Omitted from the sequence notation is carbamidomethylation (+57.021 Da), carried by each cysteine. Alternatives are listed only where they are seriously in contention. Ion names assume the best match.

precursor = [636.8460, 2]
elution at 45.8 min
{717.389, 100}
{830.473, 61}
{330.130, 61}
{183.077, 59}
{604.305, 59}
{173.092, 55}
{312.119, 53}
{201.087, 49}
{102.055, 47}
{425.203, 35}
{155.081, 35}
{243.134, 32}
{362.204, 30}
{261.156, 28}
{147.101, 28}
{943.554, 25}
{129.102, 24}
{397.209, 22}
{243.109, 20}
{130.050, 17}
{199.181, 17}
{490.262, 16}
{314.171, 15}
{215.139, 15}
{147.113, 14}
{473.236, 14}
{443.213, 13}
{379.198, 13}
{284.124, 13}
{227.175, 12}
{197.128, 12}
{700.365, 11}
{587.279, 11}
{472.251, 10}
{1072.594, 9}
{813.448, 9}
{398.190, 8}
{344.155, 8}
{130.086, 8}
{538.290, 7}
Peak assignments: {"147.113": "y1 +K", "261.156": "y2 +N", "362.204": "y3 +T", "490.262": "y4 +Q", "604.305": "y5 +N", "717.389": "y6 +L", "830.473": "y7 +L", "943.554": "y8 +L", "1072.594": "y9 +E", "201.087": "b2 +EA", "330.130": "b3 +E", "443.213": "b4 +L", "129.102": "y1-H2O", "130.086": "y1-NH3", "472.251": "y4-H2O", "473.236": "y4-NH3", "587.279": "y5-NH3", "700.365": "y6-NH3", "813.448": "y7-NH3", "183.077": "b2-H2O", "312.119": "b3-H2O", "425.203": "b4-H2O", "538.290": "b5-H2O", "102.055": "a1", "173.092": "a2", "199.181": "LL-CO internal", "215.139": "EL-CO internal", "227.175": "LL internal", "243.109": "NQ internal", "243.134": "EL internal", "314.171": "AEL internal", "344.155": "NQT internal"}
What it could be:
1. EAELLLNQTNK, high, 99%
Precursor error: +4.2 ppm; Bond coverage: 9 of 10; Observed mass: 1271.677 Da

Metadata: The specimen is from Chlamydomonas reinhardtii. Experimental condition: strain: 21gr (CC-1690, mt+); genotype: wild type; material: cilia. Digestion protease: trypsin. For these measurements the instrument was Q Exactive HF and fragmentation was done by HCD.